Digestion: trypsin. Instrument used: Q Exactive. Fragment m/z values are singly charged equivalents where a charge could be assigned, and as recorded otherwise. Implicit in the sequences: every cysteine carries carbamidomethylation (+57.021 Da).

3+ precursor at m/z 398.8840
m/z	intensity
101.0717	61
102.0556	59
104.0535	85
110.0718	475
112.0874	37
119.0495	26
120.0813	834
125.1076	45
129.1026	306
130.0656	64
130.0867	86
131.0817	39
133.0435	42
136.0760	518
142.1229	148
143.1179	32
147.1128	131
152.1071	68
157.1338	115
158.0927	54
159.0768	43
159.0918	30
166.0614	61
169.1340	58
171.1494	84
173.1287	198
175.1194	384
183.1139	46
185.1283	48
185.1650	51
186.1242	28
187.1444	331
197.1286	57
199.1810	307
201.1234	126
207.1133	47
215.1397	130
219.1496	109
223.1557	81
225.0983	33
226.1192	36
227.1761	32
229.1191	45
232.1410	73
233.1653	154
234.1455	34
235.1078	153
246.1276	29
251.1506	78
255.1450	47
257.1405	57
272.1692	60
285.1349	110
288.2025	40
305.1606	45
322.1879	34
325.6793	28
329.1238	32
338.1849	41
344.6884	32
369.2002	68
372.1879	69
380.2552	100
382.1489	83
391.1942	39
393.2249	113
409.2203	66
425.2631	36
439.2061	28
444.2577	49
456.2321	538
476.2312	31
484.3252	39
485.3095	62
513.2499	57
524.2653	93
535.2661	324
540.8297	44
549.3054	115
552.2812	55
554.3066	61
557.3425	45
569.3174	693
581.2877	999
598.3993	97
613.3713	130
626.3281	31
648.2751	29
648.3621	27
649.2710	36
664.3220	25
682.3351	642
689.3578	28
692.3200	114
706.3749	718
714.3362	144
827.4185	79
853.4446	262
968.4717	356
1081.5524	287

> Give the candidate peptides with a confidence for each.
#1 LLDFHLSHGR [high, 99%]

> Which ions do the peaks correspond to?
120.0813  imm(F)
706.3749  y6
569.3174  y5
456.2321  y4
110.0718  imm(H)
175.1194  y1
968.4717  y8
199.1810  a2
1081.5524  y9
853.4446  y7
232.1410  y2
369.2002  y3
513.2499  internal LDFH
158.0927  y1-17
338.1849  internal HLS
112.0874  imm(R-17)
227.1761  b2
344.6884  y6-18^2
476.2312  y8-17^2
626.3281  b5
439.2061  y4-17